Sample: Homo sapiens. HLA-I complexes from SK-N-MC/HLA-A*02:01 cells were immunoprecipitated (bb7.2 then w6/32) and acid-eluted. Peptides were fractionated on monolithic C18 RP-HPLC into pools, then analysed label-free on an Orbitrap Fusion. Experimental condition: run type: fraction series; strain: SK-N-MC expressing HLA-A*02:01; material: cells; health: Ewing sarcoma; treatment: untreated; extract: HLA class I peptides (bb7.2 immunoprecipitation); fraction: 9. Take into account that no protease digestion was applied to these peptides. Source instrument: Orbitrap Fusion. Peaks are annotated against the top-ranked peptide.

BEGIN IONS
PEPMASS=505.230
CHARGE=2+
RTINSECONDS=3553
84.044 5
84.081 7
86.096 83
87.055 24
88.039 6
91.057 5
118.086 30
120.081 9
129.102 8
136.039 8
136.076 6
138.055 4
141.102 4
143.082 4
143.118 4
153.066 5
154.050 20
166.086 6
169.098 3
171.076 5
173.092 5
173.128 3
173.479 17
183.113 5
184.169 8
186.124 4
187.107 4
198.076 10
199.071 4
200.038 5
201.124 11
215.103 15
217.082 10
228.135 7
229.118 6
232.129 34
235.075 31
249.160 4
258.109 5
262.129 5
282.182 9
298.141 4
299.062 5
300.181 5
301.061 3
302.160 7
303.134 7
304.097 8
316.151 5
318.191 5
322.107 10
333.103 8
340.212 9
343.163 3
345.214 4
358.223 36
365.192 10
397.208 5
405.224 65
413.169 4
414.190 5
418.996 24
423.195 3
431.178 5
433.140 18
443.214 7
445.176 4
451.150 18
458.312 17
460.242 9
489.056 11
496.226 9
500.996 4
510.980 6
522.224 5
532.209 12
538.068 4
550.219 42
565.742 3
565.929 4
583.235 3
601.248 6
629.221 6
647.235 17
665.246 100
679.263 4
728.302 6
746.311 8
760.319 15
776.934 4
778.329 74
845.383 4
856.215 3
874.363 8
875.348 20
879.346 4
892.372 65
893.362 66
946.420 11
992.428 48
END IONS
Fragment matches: y1 at 118.086, y2 at 232.129, y3 at 345.214, y4 at 460.242, b2 at 235.075, b3 at 322.107, b4 at 451.150, b5 at 550.219, b6 at 665.246, b7 at 778.329, b8 at 892.372, y2-NH3 at 215.103, y4-NH3 at 443.214, b2-CH4SO at 171.076, b3-CH4SO at 258.109, b3-H2O at 304.097, b4-H2O at 433.140, b5-H2O at 532.209, b6-CH4SO at 601.248, b6-H2O at 647.235, b7-H2O at 760.319, b8-H2O at 874.363, b8-NH3 at 875.348, a5 at 522.224, parent-H2O++ at 496.226, SE-H2O internal at 199.071, EV-CO internal at 201.124, SE internal at 217.082, LN internal at 228.135, EV internal at 229.118, SEV-H2O internal at 298.141, SEV internal at 316.151, DLN internal at 343.163, SEVD internal at 431.178, immonium E-H2O at 84.044, immonium L/I at 86.096, immonium N at 87.055, immonium D at 88.039
Plausible peptides:
* SM[Oxidation]SEVDLNV (confidence 0.99)
Chemical formula: C40H68N10O18S; Explained intensity: 56%; Bond coverage: 7 of 8; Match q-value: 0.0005; Neutral mass: 1008.445 Da; Residues whose order the peaks leave open: S1-M2